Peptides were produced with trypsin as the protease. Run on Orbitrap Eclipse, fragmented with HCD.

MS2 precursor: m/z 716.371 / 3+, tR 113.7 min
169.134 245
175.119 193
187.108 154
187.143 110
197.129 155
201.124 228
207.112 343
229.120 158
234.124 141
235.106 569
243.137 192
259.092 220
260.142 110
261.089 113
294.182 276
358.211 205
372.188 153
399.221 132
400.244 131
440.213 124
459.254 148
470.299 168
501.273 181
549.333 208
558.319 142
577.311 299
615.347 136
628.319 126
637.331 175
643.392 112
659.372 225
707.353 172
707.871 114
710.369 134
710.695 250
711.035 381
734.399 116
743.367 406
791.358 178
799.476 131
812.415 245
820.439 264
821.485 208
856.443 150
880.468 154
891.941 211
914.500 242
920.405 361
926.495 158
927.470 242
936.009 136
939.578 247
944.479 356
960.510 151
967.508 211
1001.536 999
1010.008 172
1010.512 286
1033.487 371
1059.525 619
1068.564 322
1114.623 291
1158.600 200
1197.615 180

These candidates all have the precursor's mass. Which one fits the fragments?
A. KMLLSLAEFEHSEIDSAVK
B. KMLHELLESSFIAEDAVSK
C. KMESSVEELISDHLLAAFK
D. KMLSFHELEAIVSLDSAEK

Select C (KMESSVEELISDHLLAAFK). The number of matched b and y ions is 3 for A, 3 for B, 17 for C and 3 for D.

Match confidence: 99%
Fragment ions:
294.18: y2
549.33: y5
799.48: y7
400.24: y7²⁺
914.50: y8
1001.54: y9
501.27: y9²⁺
1114.62: y10
944.48: y17²⁺
1010.01: y18²⁺
260.14: b2
791.36: b7
920.41: b8
1033.49: b9
856.44: b15²⁺
891.94: b16²⁺
927.47: b17²⁺
734.40: y13-H2O²⁺
710.37: prec-H2O³⁺
710.70: prec-NH3³⁺
711.04: prec-NH3³⁺+i
1010.51: y18²⁺+i